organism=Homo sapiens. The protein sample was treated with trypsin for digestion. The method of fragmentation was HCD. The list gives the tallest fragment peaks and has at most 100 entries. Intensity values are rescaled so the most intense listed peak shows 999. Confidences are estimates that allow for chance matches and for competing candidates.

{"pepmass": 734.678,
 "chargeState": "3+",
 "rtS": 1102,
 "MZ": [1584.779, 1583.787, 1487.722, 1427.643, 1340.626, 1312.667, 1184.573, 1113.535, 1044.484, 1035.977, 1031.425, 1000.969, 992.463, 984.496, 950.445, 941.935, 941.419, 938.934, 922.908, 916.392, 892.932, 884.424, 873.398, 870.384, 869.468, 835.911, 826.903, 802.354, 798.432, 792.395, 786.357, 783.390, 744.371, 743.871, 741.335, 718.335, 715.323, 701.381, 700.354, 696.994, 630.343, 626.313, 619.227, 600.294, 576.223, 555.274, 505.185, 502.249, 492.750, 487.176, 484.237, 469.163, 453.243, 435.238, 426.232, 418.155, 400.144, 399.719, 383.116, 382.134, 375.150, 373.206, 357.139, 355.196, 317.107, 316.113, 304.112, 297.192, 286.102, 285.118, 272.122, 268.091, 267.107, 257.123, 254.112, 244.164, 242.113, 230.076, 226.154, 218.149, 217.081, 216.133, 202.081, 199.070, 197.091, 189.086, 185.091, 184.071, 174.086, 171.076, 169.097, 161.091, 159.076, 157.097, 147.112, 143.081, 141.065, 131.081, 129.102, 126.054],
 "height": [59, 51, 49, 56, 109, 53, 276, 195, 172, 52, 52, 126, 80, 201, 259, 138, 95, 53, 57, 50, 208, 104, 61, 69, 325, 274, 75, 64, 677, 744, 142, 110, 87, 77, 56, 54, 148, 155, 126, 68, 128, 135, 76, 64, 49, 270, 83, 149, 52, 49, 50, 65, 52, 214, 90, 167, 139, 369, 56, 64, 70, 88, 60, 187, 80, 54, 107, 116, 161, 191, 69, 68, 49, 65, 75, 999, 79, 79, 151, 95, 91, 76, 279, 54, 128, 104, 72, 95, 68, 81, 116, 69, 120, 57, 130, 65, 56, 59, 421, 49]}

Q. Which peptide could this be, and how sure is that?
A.
1. (+43.01)-ASTDNSPSSKAEDAPAKEEPK [almost certain]

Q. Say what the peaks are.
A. 129.102 [y1-H2O], 147.112 [y1], 157.097 [internal SP-CO], 161.091 [internal ST-CO], 169.097 [internal AP], 171.076 [internal ST-H2O], 174.086 [a2], 184.071 [b2-H2O], 185.091 [internal SP], 189.086 [internal ST], 199.070 [internal TD-H2O], 202.081 [b2], 216.133 [internal SK], 217.081 [internal TD], 226.154 [y2-H2O], 230.076 [internal DN], 244.164 [y2], 254.112 [internal SPS-H2O], 272.122 [internal SPS], 285.118 [b3-H2O], 286.102 [internal STD-H2O], 297.192 [internal PAK], 304.112 [internal STD], 316.113 [internal AED], 317.107 [internal DNS], 355.196 [y3-H2O], 373.206 [y3], 399.719 [y7++], 400.144 [b4-H2O], 418.155 [b4], 426.232 [y8-H2O++], 435.238 [y8++], 484.237 [y4-H2O], 492.750 [y9++], 502.249 [y4], 555.274 [internal PAKEE], 600.294 [internal PSSKAE], 619.227 [b6], 630.343 [y5], 700.354 [y13++], 701.381 [y6], 743.871 [y14++], 744.371 [y14++ isotope], 783.390 [y15-H2O++], 792.395 [y15++], 798.432 [y7], 826.903 [y16-H2O++], 835.911 [y16++], 869.468 [y8], 884.424 [y17-NH3++], 892.932 [y17++], 941.935 [y18-NH3++], 950.445 [y18++], 984.496 [y9], 992.463 [y19-NH3++], 1000.969 [y19++], 1035.977 [y20-NH3++], 1044.484 [y20++], 1113.535 [y10], 1184.573 [y11], 1312.667 [y12], 1583.787 [y15], 1584.779 [y15 isotope]